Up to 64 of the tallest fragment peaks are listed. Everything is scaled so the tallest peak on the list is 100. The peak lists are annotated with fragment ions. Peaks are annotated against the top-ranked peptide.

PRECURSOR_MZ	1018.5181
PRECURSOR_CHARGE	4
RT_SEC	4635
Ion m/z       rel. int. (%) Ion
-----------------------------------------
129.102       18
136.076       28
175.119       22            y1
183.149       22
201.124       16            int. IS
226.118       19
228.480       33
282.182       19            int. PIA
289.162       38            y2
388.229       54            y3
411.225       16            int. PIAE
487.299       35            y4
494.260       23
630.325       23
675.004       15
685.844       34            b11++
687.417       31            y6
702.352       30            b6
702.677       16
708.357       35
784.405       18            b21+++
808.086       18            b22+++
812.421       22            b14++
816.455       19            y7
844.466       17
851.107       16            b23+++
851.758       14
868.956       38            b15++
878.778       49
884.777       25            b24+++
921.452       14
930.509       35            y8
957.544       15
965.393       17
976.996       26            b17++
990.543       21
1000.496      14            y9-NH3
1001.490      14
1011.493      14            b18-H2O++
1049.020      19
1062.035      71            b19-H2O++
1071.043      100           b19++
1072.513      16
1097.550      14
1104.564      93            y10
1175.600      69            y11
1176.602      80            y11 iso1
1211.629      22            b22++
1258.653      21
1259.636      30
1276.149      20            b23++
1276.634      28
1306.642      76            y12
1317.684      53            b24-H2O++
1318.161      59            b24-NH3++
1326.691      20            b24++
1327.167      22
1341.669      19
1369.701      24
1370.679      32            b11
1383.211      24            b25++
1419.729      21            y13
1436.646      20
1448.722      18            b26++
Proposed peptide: RVETSEHFRIDGPVISESTPIAETIMASSNESLVVNR - 99%
Molecular formula: C173H284N50O61S | Theoretical neutral mass: 4070.0379 Da | Precursor error: +1.3 ppm | Cleavages seen: 20 of 36 | Protein match: Lamina-associated polypeptide 2, isoforms beta/gamma (TMPO, P42167) | Protein positions: 261-297 | Measured neutral mass: 4070.043 Da | Residues the ladder does not order: R1-E6, H7-D11, G12-V14, S16-E17, S18-T19, P20-I21, S32-L33

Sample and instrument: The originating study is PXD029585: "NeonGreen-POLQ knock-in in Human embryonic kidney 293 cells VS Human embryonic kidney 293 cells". The sample comes from Homo sapiens. Conditions of this sample: strain: HEK-293T; material: nuclear extract; extract: mNeonGreen-Trap immunoprecipitation. Digestion was done with trypsin. MS instrument: Orbitrap Exploris 480 | fragmentation: HCD.